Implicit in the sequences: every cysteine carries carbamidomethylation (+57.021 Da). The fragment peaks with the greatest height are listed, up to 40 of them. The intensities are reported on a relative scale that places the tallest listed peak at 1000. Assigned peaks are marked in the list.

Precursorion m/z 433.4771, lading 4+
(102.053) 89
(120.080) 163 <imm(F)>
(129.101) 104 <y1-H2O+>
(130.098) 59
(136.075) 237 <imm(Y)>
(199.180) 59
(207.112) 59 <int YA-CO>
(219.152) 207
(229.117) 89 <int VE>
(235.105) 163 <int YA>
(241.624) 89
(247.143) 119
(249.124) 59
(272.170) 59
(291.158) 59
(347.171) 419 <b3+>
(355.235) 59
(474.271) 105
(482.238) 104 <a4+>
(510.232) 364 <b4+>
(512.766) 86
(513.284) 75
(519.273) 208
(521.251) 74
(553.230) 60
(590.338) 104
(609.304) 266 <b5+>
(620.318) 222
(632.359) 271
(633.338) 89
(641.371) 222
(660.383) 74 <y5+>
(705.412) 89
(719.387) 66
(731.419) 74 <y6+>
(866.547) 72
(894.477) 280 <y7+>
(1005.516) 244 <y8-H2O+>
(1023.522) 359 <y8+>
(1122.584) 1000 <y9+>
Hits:
- FAQYVVEYADKNRK (0.99)
Mods: none
Elemental formula: C79H119N21O23
Error: +0.3 ppm
Bonds covered: 7 of 13
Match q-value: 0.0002
Stretches of unproven order: F1-Q3, D10-K14

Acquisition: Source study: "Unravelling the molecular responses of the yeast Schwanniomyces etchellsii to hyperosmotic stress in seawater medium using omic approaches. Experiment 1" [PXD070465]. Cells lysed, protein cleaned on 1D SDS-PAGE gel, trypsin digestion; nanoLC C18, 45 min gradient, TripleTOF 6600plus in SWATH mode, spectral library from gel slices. Experimental condition: organism: Schwanniomyces etchellsii; strain: CECT 11406; material: yeast cells. Digest: trypsin. Spectra were acquired on TripleTOF 6600+.